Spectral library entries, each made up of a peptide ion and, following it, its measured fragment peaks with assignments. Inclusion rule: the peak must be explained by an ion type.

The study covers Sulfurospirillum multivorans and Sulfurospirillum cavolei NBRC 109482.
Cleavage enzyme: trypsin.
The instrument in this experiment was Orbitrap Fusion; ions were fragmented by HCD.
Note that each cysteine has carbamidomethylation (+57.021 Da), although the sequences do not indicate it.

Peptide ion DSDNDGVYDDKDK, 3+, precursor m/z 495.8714
129.102	269	y1-H2O
130.086	62	y1-NH3
136.076	460	Imm-Y
147.113	105	y1
157.097	53	internal-GV
175.071	741	a2
185.056	221	b2-H2O
203.066	285	b2
230.077	264	internal-DN
244.129	120	y2-H2O
251.102	54	internal-YD-CO
262.139	152	y2
279.097	55	internal-YD
287.099	82	internal-NDG
300.083	98	b3-H2O
345.103	62	internal-DND
390.234	237	y3
392.180	235	y6++
470.224	112	y8++
474.184	78	internal-DDKD
505.262	247	y4
527.738	83	y9++
584.760	148	y10++
587.158	61	b6-NH3
602.277	56	y5-H2O
620.288	345	y5
642.274	68	y11++
642.774	73	y11++ M+1
765.342	145	y6-H2O
783.352	999	y6
882.421	123	y7
939.441	199	y8
1054.469	106	y9
Reliability: high, 99%

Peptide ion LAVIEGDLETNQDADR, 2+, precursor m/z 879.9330
157.134	139	a2
171.113	40	internal-AV
175.119	234	y1
185.129	811	b2
185.165	207	internal-VI-CO
213.160	132	internal-VI
215.139	70	internal-IE-CO
243.134	169	internal-IE
284.088	28	internal-EGD-H2O
284.197	991	b3
290.146	56	y2
300.155	50	internal-IEG
302.098	51	internal-EGD
342.202	66	internal-VIE
361.183	206	y3
369.286	153	a4
397.281	129	b4
413.240	184	internal-AVIE
415.182	106	internal-IEGD
476.210	125	y4
498.329	38	a5
526.324	58	b5
587.243	24	y5-NH3
604.269	92	y5
698.373	89	b7
701.285	26	y6-NH3
718.312	175	y6
738.335	43	y13++
819.360	502	y7
930.392	64	y8-H2O
948.403	499	y8
1061.487	381	y9
1176.513	209	y10
1215.526	41	y11-H2O
1216.515	44	y11-NH3
1233.535	999	y11
1344.568	138	y12-H2O
1362.578	743	y12
1475.662	291	y13
1574.731	41	y14
Reliability: high, 99%

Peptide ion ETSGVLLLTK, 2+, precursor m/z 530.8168
129.102	420	y1-H2O
130.086	141	y1-NH3
147.113	307	y1
203.103	239	a2
213.087	229	b2-H2O
226.119	70	internal-SGV-H2O
230.150	70	y2-H2O
231.098	109	b2
244.129	127	internal-SGV
248.161	453	y2
300.119	66	b3-H2O
357.141	275	b4-H2O
357.213	92	internal-SGVL
361.245	401	y3
456.209	227	b5-H2O
474.329	370	y4
569.294	99	b6-H2O
587.414	999	y5
686.482	173	y6
743.504	378	y7
830.536	513	y8
Reliability: high, 99%